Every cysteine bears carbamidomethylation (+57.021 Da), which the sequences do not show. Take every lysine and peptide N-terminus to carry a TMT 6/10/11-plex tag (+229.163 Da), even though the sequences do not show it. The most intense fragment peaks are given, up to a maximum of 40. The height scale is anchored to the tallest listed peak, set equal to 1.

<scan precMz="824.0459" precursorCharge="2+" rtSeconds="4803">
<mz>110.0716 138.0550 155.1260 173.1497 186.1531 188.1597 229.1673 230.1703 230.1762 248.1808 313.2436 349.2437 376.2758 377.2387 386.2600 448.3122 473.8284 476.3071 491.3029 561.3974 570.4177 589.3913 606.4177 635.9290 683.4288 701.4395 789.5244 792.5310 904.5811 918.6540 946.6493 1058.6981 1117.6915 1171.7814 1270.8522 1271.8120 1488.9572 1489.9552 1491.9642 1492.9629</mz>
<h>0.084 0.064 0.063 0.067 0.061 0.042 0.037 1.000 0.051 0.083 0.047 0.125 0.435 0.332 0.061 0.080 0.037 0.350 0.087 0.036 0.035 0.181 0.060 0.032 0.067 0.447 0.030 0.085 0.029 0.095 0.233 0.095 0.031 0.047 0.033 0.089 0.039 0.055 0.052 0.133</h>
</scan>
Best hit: FVIKPIDK (prob. 0.99)
PTMs: only the fixed ones; Monoisotopic mass: 1646.0739 Da; Precursor mass error: +2.0 ppm; Matched intensity: 77%; Bond coverage: 6 of 7; Precursor neutral mass: 1646.077 Da
Assigned peaks:
376.2758 → y1
491.3029 → y2
701.4395 → y4
1058.6981 → y5
1171.7814 → y6
1270.8522 → y7
635.9290 → y7^2+
377.2387 → b1
476.3071 → b2
589.3913 → b3
946.6493 → b4
473.8284 → b4^2+
1271.8120 → b7
683.4288 → y4-H2O
349.2437 → a1
448.3122 → a2
561.3974 → a3
918.6540 → a4
570.4177 → internal-VIK
230.1703 → tag ion

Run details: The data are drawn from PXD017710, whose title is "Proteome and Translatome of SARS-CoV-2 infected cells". The sample was taken from Homo sapiens. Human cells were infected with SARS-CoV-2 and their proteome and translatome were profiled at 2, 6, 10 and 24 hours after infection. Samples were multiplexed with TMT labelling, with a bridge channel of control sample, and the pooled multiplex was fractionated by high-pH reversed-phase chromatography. Sample conditions: run type: fraction series; material: cells; fraction: 8. The proteins underwent trypsin digestion. Instrument used: Q Exactive HF. Fragmentation used: HCD.